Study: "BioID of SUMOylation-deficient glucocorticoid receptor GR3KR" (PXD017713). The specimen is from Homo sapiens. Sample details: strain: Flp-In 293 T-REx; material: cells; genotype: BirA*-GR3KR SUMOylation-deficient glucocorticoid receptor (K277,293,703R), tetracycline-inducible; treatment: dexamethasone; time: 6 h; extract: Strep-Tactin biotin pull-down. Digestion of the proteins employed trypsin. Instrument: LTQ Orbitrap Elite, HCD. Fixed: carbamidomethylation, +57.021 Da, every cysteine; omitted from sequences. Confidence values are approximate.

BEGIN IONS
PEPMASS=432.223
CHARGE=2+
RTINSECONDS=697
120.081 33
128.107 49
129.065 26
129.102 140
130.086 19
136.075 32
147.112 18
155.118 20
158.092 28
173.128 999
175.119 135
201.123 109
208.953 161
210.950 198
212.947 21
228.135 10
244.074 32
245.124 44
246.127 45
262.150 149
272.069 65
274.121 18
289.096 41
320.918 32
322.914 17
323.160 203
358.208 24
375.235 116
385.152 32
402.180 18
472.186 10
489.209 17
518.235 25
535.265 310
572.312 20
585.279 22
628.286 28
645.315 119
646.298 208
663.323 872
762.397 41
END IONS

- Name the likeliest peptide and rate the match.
  1. TVQCLSR (very strong)

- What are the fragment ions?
  y1-NH3 = 158.092, a2 = 173.128, y1 = 175.119, b2 = 201.123, int(VQ) = 228.135, y2-NH3 = 245.124, int(CL-CO) = 246.127, y2 = 262.150, int(CL) = 274.121, int(QC) = 289.096, y5-H2O^2+ = 323.160, y3-NH3 = 358.208, y3 = 375.235, int(QCL) = 402.180, b4-NH3 = 472.186, b4 = 489.209, y4-NH3 = 518.235, y4 = 535.265, y5-H2O = 645.315, y5-NH3 = 646.298, y5 = 663.323, y6 = 762.397